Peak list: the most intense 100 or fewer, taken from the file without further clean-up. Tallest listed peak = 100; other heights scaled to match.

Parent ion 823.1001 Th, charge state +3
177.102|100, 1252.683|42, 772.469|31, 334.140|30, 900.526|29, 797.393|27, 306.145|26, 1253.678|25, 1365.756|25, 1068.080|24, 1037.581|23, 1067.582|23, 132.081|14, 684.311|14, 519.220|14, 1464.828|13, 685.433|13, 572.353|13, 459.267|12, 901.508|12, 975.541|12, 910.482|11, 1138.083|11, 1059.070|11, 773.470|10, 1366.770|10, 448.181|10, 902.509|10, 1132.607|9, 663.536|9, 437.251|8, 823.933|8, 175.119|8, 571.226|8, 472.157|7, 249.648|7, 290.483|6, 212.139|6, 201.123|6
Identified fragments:
m/z 175.119: y1
m/z 459.267: y4
m/z 572.353: y5
m/z 685.433: y6
m/z 772.469: y7
m/z 900.526: y8
m/z 1037.581: y9
m/z 1252.683: y11
m/z 1365.756: y12
m/z 1464.828: y13
m/z 901.508: y16 2+
m/z 1067.582: y19 2+
m/z 334.140: b2
m/z 448.181: b3
m/z 519.220: b4
m/z 1059.070: y19-NH3 2+
m/z 1138.083: b20-H2O 2+
m/z 177.102: a1
m/z 306.145: a2
m/z 201.123: LS internal
m/z 437.251: LSHV internal
m/z 773.470: y7 isotope
m/z 1068.080: y19 2+ isotope
m/z 1253.678: y11 isotope
m/z 1366.770: y12 isotope
Call: [Carbamidomethyl]-FENAFLSHVISQHQSLLGNIR (70%)
Observed mass: 2466.278 Da

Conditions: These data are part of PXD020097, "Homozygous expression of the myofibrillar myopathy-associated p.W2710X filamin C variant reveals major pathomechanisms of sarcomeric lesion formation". The sample was sourced from Mus musculus. Proteolysis: trypsin. Instrument = Q Exactive.